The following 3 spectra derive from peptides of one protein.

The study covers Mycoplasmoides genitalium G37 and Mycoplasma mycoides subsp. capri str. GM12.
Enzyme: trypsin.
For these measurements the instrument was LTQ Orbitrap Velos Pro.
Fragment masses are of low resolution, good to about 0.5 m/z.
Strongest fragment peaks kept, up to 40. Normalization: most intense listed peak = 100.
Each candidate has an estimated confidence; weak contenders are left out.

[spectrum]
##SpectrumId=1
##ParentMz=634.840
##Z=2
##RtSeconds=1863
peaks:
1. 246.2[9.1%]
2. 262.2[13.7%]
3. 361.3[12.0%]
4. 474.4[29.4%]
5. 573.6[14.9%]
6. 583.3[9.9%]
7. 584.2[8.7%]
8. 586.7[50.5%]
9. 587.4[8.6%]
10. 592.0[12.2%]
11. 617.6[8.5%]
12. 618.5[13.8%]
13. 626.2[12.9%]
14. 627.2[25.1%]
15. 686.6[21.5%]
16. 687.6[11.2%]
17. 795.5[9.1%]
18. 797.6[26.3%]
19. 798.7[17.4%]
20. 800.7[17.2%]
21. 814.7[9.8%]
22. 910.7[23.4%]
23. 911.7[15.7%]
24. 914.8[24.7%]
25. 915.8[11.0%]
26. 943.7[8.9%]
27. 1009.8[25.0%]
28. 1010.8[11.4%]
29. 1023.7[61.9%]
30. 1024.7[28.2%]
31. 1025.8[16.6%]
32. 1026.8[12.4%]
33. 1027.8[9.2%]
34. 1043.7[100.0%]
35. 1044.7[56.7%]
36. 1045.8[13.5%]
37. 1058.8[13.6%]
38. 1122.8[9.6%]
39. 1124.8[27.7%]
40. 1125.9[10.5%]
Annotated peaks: 246.2: y2 +VK | 361.3: y3 +D | 474.4: y4 +L | 686.6: y6 +PD | 814.7: y7 +K | 943.7: y8 +E | 1058.8: y9 +D | 586.7: y10 2+ +I | 583.3: b5 | 795.5: b7 +PD | 1023.7: b9 +LD | 1122.8: b10 +V | 797.6: y7-NH3 | 626.2: prec-H2O 2+ | 687.6: y6 isotope | 798.7: y7-NH3 isotope | 1024.7: b9 isotope
Candidate sequences:
- PIDEKPDLDVK [99%]

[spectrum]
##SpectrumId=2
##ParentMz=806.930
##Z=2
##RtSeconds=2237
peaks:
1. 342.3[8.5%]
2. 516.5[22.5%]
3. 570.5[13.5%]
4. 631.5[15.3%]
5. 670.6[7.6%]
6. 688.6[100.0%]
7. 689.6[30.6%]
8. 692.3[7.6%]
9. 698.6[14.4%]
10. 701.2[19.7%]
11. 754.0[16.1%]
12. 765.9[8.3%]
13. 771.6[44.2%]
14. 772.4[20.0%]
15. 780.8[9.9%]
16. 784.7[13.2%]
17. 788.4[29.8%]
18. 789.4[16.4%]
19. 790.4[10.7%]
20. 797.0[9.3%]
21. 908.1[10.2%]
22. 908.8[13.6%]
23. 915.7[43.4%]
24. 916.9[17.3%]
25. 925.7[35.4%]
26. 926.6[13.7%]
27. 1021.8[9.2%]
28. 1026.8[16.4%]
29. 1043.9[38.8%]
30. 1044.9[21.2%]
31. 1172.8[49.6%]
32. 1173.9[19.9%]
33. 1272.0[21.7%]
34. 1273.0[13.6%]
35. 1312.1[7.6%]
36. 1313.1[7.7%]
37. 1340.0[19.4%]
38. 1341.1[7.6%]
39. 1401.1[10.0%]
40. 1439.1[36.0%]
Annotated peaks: 516.5: y4 | 631.5: y5 +D | 688.6: y6 +G | 915.7: y8 +NI | 1043.9: y9 +Q | 1172.8: y10 +E | 1272.0: y11 +V | 1401.1: y12 +E | 701.2: y12 2+ | 342.3: b3 +VLE | 570.5: b5 +VE | 698.6: b6 +Q | 925.7: b8 +NI | 1340.0: b12 | 1439.1: b13 +V | 1026.8: y9-NH3 | 692.3: y12-H2O 2+ | 1312.1: a12 | 689.6: y6 isotope | 916.9: y8 isotope | 926.6: b8 isotope | 1044.9: y9 isotope | 1173.9: y10 isotope | 1273.0: y11 isotope | 1341.1: b12 isotope
Candidate sequences:
- VLEVEQNIGDEIVR [99%]

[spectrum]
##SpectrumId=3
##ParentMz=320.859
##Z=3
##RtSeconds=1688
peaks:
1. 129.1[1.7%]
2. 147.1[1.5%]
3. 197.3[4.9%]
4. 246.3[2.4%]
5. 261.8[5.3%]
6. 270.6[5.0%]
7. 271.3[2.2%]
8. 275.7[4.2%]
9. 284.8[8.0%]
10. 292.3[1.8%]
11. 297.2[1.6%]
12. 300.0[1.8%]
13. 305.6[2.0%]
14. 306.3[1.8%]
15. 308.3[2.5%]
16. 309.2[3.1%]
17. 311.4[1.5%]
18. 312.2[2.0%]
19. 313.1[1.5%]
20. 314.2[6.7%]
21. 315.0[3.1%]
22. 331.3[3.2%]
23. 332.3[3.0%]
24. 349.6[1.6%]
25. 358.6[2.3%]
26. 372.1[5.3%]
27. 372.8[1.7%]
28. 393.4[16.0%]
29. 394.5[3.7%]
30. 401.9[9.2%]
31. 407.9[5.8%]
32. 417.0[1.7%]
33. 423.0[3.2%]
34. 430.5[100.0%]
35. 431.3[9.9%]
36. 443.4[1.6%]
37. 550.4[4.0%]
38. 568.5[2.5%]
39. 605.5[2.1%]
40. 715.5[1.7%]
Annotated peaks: 246.3: y2 +VK | 393.4: y3 +F | 197.3: y3 2+ | 401.9: y7 2+ | 430.5: y8 2+ +G | 568.5: b6 | 284.8: b6 2+ | 358.6: b7 2+ +F | 407.9: b8 2+ +V | 550.4: b6-H2O | 394.5: y3 isotope
Candidate sequences:
- TGRPGVFVK [99%]

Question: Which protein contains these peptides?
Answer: ATP synthase subunit beta (atpD, Q6MS94, Mycoplasma mycoides).

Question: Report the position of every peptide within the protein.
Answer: VLEVEQNIGDEIVR (52-65), PIDEKPDLDVK (107-117), TGRPGVFVK (424-432).

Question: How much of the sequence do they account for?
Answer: A total of 34 of 475 residues (7%).